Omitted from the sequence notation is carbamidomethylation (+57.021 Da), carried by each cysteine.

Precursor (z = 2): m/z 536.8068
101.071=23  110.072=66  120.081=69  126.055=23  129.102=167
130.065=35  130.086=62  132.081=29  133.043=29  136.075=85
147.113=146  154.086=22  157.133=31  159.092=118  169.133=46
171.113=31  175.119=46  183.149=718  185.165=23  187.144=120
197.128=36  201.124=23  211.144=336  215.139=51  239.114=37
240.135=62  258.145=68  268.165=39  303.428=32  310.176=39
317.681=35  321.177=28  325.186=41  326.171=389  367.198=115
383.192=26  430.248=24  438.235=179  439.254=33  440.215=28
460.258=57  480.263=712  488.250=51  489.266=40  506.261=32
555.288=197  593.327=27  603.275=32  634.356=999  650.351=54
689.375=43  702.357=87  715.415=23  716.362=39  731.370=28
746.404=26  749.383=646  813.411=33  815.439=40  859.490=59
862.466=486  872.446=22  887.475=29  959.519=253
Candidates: {"IPLDPVAGYK": "very strong"}
Formula: C51H81N11O14
Monoisotopic mass: 1071.5964 Da
Share of listed intensity explained: 76%
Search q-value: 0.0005
From protein: Alpha-2-HS-glycoprotein (AHSG, P12763)
Organism: Bos taurus
Specificity: one end was not made by the enzyme
Order not shown by the fragments: P5-V6
What each peak is:
y1-H2O	129.102
y1-NH3	130.086
Y immonium	136.075
y1	147.113
int(PV-CO)	169.133
int(VA)	171.113
a2	183.149
int(PV)	197.128
b2	211.144
int(PVA)	268.165
y2	310.176
y6 2+	317.681
int(PVAG)	325.186
int(PLD)	326.171
y3	367.198
int(DPVA)	383.192
y4	438.235
b4	439.254
y9 2+	480.263
int(PVAGY)	488.250
int(PLDPVA)	593.327
y6	634.356
y7-H2O	731.370
y7	749.383
y8	862.466
y9	959.519

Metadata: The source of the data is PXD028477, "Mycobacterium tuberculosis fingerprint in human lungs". Species in the dataset: Homo sapiens and Mycobacterium tuberculosis H37Rv. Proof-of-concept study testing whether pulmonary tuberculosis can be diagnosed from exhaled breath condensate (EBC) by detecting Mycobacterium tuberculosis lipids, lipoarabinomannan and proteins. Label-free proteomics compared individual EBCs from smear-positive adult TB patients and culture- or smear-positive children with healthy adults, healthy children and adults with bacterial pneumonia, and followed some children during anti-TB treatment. Enzymatic digestion was performed using trypsin. Recorded on Q Exactive HF-X.